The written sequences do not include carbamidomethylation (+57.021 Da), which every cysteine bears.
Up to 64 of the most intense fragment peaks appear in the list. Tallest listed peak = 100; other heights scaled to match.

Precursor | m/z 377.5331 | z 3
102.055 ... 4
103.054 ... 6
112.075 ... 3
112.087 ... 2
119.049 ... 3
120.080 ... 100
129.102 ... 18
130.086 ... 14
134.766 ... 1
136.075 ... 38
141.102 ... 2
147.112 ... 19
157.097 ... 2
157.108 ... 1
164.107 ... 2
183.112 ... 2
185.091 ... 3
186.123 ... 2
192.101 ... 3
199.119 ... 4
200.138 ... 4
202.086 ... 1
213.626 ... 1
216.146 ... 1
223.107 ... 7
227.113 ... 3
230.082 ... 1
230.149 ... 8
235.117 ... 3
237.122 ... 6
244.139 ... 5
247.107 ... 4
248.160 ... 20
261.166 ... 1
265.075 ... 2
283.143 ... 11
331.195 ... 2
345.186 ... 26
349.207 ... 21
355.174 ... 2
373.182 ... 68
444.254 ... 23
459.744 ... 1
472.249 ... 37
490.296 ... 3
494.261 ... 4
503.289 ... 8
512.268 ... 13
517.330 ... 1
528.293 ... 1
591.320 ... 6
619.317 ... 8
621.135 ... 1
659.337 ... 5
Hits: unassigned
Observed mass: 1129.577 Da

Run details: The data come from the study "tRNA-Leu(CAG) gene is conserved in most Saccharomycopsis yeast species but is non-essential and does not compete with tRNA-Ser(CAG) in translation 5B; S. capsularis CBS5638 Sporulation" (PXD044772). The sample material stems from Saccharomycopsis capsularis. Sample details: strain: CBS5638; material: cells; treatment: sporulation; time: 24 days; medium: YM agar. Digested with trypsin. The measurements were made on Q Exactive. Processing: isotope clusters collapsed and converted to charge 1; other peaks left as measured.